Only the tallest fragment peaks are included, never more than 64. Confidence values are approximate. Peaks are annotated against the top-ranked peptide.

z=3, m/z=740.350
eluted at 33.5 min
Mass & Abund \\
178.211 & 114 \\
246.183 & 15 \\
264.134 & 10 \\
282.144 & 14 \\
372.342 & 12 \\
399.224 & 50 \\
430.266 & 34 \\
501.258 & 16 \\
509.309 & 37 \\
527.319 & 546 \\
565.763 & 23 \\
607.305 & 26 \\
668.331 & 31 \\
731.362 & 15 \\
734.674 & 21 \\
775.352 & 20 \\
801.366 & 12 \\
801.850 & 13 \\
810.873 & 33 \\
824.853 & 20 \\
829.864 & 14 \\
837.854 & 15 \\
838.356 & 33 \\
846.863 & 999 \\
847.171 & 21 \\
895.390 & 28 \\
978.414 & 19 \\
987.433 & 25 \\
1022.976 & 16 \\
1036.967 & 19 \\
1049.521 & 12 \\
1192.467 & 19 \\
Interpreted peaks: 246.183: y2, 264.134: internal PPS-H2O, 282.144: internal PPS, 430.266: y4, 501.258: b4, 509.309: y5-H2O, 527.319: y5, 565.763: b9 2+, 734.674: prec-NH3 3+, 837.854: b14-H2O 2+, 838.356: b14-NH3 2+, 846.863: b14 2+, 895.390: b15 2+, 987.433: b17 2+, 1036.967: b18 2+
Proposed sequence: WTGRPTC(cam)RDTSC(cam)VDPPSVK (prob. 90%)
PTMs: carbamidomethylation on C7 and carbamidomethylation on C12
Backbone bonds with an ion: 6 of 18
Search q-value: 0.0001
Order taken from the database: W1-R4, P5-D9, T10-D14, P16-S17

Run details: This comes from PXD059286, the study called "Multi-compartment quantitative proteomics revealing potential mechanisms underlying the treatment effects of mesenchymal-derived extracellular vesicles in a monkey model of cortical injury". The sample was prepared from Macaca mulatta. High Select depletion of abundant plasma proteins, detergent-cocktail extraction, precipitation and on-pellet trypsin digestion (SEPOD); nano-LC on 65 cm CSH C18 column, 180 min gradient, Orbitrap Fusion Lumos DDA, 240k MS1, HCD MS2 in Orbitrap. Conditions of this sample: material: depleted plasma; health: cortical injury of primary motor cortex; time: 14 days after injury (before second infusion). Proteins were cut into peptides with trypsin. MS/MS on Orbitrap Fusion Lumos, fragmentation by HCD.